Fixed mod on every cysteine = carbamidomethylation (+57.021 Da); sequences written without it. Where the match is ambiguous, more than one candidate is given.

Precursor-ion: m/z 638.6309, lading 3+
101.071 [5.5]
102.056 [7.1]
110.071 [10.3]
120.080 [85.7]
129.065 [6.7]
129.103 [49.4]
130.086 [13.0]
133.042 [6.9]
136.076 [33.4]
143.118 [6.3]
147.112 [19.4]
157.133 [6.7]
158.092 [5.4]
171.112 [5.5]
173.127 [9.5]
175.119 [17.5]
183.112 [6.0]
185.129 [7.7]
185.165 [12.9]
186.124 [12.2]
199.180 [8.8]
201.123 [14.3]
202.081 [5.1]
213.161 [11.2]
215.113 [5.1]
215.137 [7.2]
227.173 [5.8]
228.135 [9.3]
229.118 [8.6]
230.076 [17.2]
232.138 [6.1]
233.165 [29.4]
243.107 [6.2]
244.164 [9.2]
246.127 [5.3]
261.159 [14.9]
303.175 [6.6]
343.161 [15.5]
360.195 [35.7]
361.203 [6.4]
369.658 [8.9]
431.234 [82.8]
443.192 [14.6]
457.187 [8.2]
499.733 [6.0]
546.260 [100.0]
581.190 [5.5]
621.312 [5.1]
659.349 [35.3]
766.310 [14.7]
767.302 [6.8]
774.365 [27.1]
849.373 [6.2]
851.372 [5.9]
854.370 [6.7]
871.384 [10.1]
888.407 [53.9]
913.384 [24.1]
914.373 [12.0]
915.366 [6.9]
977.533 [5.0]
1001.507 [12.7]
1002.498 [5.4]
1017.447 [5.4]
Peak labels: {"internal AG-28": 101.071, "F immonium": 120.080, "internal AG": 129.065, "C(cam) immonium": 133.042, "y1-17": 158.092, "y1": 175.119, "b2": 186.124, "internal DL-28": 201.123, "internal ND-28": 202.081, "y2-17": 215.113, "internal IN": 228.135, "internal DL": 229.118, "internal ND": 230.076, "y2": 232.138, "internal LF-28": 233.165, "internal LF": 261.159, "y3": 303.175, "internal IND": 343.161, "y4": 360.195, "y5": 431.234, "b7^2": 457.187, "y6": 546.260, "y7": 659.349, "b6": 766.310, "y8": 774.365, "b7-64": 849.373, "y9-17": 871.384, "y9": 888.407, "b7": 913.384, "y10": 1001.507}
First choice: GKM[Oxidation]CCLFINDLDAGAGR
Chance of being right: 99%
Could also be: nothing close
Mods: oxidation on M3; Monoisotopic mass: 1912.8594 Da; Precursor mass error: +6.0 ppm; Measured neutral mass: 1912.871 Da

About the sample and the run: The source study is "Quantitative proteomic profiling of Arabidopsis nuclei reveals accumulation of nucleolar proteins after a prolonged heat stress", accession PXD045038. Species: Arabidopsis thaliana. Sample conditions: strain: Col-0; material: seedling nuclei; time: 15-day-old seedlings; medium: MS medium with 1% sucrose; extract: nuclear protein extract. The enzyme used for digestion was trypsin. Acquisition was done on Q Exactive Plus.